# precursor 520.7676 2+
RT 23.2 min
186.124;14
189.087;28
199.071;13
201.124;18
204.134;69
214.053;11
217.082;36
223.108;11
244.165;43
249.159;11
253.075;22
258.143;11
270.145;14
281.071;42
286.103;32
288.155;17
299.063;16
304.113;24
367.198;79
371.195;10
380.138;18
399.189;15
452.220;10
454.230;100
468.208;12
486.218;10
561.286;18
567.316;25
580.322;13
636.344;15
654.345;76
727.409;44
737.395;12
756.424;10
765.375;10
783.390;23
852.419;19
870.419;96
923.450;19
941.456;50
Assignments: 204.134 = y2+ +GK, 367.198 = y3+ +Y, 454.230 = y4+ +S, 567.316 = y5+ +L, 654.345 = y6+ +S, 783.390 = y7+ +E, 870.419 = y8+ +S, 941.456 = y9+ +A, 258.143 = b3+ +VAS, 186.124 = y2-H2O+, 765.375 = y7-H2O+, 923.450 = y9-H2O+, 189.087 = internal-SE-CO, 199.071 = internal-SE-H2O, 201.124 = internal-SL, 217.082 = internal-SE, 270.145 = internal-SLS-H2O, 286.103 = internal-SES-H2O, 288.155 = internal-SLS, 304.113 = internal-SES
Interpretation: VASESLSYGK
P(correct): 0.99
Other contenders: none in contention
Chemical formula: C45H73N11O17 | Calculated monoisotopic mass: 1039.5186 Da | Mass error: +2.0 ppm | Share of listed intensity explained: 68% | Backbone bonds with an ion: 8 of 9 | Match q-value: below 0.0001 | Source protein: Thioredoxin domain-containing protein (LMXM_36_3090, E9AT87) | Residues: 610-619 | Taxon: Leishmania mexicana | Residues whose order the peaks leave open: G9-K10

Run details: Origin (species): Leishmania mexicana MHOM/GT/2001/U1103. Experimental condition: strain: MHOM/GT/2001/U1103 Cas9 T7; material: flagellar skeletons (axonemes) of promastigotes; genotype: parental (Cas9 T7); extract: detergent- and salt-insoluble flagellar skeleton fraction. The digesting enzyme was trypsin. Acquisition: HCD on Q Exactive.